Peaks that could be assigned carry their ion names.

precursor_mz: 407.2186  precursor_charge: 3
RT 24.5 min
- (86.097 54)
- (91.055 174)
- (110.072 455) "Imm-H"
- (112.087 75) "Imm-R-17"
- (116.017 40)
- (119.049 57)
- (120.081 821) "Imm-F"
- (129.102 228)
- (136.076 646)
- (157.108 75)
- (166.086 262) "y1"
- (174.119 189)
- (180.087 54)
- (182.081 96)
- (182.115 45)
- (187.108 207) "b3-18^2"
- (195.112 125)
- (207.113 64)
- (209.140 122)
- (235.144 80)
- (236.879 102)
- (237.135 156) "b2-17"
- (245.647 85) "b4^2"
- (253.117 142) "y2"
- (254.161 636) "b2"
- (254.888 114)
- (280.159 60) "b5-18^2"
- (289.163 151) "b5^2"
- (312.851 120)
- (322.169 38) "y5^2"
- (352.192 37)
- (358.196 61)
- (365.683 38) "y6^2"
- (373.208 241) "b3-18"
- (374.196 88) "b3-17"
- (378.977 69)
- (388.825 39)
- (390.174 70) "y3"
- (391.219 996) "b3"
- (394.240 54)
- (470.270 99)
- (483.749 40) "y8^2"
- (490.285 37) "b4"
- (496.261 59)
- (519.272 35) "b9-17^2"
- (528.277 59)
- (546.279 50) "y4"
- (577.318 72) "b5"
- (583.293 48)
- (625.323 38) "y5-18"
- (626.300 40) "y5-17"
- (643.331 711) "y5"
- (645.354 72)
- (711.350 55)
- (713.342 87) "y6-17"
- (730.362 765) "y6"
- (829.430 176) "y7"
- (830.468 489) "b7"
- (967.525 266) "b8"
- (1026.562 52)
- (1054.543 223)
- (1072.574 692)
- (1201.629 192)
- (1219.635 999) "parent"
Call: RPHVSPRHSF
Estimated confidence: 99%
Also possible: none
Theoretical neutral mass: 1218.6370 Da
Protein: Transcription factor RelB (RELB, Q01201)
Position in protein: 213-222
Precursor neutral mass: 1218.634 Da
Stretches of unproven order: R1-P2

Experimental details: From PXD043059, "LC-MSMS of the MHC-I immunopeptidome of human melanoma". Source species: Homo sapiens. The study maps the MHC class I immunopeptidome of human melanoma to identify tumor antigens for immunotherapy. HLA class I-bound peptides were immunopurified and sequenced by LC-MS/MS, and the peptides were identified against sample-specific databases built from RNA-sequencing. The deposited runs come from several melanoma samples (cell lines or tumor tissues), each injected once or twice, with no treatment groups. Enzyme field: none; sample not digested. The instrument in this experiment was orbitrap.